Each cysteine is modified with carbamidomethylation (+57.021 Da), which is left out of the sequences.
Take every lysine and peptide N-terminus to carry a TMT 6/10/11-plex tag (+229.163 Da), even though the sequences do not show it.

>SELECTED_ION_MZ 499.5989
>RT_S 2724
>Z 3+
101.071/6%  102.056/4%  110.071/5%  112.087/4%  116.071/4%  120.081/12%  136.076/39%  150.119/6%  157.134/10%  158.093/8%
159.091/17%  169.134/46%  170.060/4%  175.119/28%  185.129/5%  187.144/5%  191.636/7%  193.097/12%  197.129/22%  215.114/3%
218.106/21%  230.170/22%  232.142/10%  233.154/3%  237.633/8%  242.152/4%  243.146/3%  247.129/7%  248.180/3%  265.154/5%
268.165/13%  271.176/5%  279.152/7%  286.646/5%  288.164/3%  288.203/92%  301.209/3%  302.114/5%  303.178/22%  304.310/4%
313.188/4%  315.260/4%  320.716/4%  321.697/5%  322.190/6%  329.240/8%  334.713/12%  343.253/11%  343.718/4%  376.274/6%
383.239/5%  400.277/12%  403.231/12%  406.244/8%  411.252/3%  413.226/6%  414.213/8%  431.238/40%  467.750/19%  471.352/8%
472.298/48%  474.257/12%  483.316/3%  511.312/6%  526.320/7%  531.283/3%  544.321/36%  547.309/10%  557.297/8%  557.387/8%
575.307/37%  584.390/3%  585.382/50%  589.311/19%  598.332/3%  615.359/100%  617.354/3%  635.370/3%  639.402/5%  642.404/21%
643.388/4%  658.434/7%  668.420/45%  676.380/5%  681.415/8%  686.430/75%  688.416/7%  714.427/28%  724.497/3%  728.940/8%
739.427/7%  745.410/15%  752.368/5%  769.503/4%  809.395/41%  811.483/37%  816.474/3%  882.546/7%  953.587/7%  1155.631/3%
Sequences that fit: {"PM[Oxidation]TLGYWDIR": "99%"}
Modified residues: oxidation on M2 | Chemical formula: C66[13C]4H106N15[15N]O18S | Monoisotopic mass: 1495.7696 Da | Mass error: +3.5 ppm | Explained intensity: 28% | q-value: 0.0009 | Observed mass: 1495.775 Da | Stretches of unproven order: P1-M2
Fragment ions:
immonium R-NH3: 112.09
immonium Y: 136.08
y1-NH3: 158.09
immonium W: 159.09
y1: 175.12
whole tag: 230.17
y2-NH3: 271.18
y4-NH3(2+): 286.65
y2: 288.20
y3: 403.23
b2: 474.26
b3-CH4SO: 511.31
a3: 547.31
b3-H2O: 557.30
b3: 575.31
y4: 589.31
b5-CH4SO: 681.42
b5: 745.41
y5: 752.37
y6: 809.40

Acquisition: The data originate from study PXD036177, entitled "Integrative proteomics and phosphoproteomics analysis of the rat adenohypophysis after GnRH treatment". Sample: Rattus norvegicus. The digest was prepared with trypsin. Tandem mass spectra were obtained on Q Exactive HF by means of HCD fragmentation.